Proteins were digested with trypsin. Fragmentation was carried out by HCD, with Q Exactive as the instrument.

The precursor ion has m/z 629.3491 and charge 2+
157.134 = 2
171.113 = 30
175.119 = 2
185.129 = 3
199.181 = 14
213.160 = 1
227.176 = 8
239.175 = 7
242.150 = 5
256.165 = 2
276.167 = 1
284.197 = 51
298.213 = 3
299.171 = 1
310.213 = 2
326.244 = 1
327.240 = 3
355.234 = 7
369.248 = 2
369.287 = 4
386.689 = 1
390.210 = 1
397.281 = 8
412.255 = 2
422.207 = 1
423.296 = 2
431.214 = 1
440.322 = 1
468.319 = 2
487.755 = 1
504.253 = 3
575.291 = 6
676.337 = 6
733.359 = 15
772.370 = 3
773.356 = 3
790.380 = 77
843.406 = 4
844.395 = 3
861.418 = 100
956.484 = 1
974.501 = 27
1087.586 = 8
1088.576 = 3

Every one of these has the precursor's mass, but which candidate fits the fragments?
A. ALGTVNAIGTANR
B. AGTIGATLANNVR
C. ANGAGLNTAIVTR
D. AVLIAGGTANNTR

It is D, AVLIAGGTANNTR. Matches among the b and y ions: 3 for A, 1 for B, 2 for C and 17 for D.

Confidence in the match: near certain, 99%
Peak identities: 157.134 internal-IA-CO, 171.113 b2, 175.119 y1, 185.129 internal-IA, 199.181 internal-LI-CO, 213.160 internal-VL, 227.176 internal-LI, 242.150 internal-IAG, 276.167 y2, 284.197 b3, 298.213 internal-LIA, 299.171 internal-IAGG, 326.244 internal-VLI, 355.234 internal-LIAG, 369.287 a4, 386.689 y8-H2O++, 390.210 y3, 397.281 b4, 422.207 y9-H2O++, 431.214 y9++, 440.322 a5, 468.319 b5, 487.755 y10++, 504.253 y4, 575.291 y5, 676.337 y6, 733.359 y7, 772.370 y8-H2O, 773.356 y8-NH3, 790.380 y8, 843.406 y9-H2O, 844.395 y9-NH3, 861.418 y9, 956.484 y10-H2O, 974.501 y10, 1087.586 y11